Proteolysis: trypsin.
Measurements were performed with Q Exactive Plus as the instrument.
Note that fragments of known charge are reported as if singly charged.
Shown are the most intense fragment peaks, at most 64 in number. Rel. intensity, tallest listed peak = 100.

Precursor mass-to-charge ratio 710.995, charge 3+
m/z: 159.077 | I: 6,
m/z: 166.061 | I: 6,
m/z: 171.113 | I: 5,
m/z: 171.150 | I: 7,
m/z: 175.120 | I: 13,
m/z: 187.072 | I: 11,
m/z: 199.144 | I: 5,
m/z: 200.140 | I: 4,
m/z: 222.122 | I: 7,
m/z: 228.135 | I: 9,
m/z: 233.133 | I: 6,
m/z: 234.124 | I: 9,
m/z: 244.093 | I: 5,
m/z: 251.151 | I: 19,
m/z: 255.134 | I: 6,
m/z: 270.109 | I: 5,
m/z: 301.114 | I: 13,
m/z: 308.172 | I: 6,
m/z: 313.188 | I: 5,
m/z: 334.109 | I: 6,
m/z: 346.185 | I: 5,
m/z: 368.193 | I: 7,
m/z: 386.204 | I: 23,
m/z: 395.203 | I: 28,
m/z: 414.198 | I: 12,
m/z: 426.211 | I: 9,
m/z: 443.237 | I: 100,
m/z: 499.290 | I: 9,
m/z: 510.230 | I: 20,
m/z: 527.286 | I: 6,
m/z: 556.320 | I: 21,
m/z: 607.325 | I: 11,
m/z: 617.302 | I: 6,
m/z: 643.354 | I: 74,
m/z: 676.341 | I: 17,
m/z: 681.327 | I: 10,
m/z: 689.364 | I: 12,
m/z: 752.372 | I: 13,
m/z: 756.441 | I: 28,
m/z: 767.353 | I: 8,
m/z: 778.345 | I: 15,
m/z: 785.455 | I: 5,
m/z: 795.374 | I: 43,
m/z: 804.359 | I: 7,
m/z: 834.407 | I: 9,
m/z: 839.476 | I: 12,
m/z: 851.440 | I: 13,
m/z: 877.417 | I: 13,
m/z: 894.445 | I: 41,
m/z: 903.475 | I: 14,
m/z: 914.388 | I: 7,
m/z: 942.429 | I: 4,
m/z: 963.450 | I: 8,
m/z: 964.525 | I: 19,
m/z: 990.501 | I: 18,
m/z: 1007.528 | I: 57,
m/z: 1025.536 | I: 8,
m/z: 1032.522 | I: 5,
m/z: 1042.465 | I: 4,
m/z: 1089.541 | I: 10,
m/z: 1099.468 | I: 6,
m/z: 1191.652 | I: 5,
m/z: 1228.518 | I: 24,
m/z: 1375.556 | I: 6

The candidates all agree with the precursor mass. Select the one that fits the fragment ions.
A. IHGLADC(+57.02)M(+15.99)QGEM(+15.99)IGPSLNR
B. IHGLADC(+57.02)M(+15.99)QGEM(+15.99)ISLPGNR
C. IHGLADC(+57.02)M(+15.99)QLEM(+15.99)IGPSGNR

B, peptide IHGLADC(+57.02)M(+15.99)QGEM(+15.99)ISLPGNR.

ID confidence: 99%
Fragment ions: 159.08: internal AD-CO; 171.11: internal GL; 175.12: y(1); 187.07: internal AD; 222.12: y(4)++; 251.15: b(2); 308.17: b(3); 334.11: internal GEM(+15.99); 346.19: y(3); 426.21: y(4)-NH3; 443.24: y(4); 556.32: y(5); 607.33: b(6); 643.35: y(6); 756.44: y(7); 767.35: b(7); 839.48: y(8)-CH4SO; 903.48: y(8); 914.39: b(8); 1025.54: y(10)-CH4SO; 1032.52: y(9); 1089.54: y(10); 1099.47: b(10); 1228.52: b(11); 1375.56: b(12)